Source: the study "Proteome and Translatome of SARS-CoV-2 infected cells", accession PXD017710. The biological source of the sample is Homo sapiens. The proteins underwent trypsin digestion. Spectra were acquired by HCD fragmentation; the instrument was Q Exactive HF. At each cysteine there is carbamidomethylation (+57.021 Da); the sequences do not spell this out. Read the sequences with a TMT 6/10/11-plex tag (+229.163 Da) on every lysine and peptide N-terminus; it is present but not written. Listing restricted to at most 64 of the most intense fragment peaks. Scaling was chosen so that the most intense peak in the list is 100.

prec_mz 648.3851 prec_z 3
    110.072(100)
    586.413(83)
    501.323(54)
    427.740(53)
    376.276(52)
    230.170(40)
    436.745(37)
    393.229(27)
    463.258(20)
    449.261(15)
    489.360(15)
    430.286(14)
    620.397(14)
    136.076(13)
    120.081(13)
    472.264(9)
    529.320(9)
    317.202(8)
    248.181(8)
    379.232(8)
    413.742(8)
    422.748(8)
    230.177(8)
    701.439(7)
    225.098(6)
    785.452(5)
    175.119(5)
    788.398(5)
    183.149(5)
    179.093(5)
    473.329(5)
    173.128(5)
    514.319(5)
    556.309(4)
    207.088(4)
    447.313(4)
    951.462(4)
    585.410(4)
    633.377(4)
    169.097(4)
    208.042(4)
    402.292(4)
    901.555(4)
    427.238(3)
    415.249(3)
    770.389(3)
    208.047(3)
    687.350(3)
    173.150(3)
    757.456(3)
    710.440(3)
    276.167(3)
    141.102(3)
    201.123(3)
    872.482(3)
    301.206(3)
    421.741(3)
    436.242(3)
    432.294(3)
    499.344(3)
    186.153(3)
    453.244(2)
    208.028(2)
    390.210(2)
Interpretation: SIAFHSAVSLDPIK
P(correct): 99%
Modifications: only the fixed ones
Chemical formula: C84[13C]8H149N19[15N]2O24
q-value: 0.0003
Neutral mass: 1942.133 Da
Peak identities: 110.072 immonium H, 120.081 immonium F, 173.128 int(SL-CO), 201.123 int(SL), 207.088 int(HS-H2O), 225.098 int(HS), 230.170 cleaved tag, 317.202 b1, 376.276 y1, 393.229 b5++, 402.292 a2, 427.740 b6-H2O++, 430.286 b2, 436.745 b6++, 463.258 b7-H2O++, 472.264 b7++, 473.329 a3, 489.360 y2, 501.323 b3, 556.309 b9-H2O++, 586.413 y3, 701.439 y4, 757.456 a5, 785.452 b5, 872.482 b6, 901.555 y6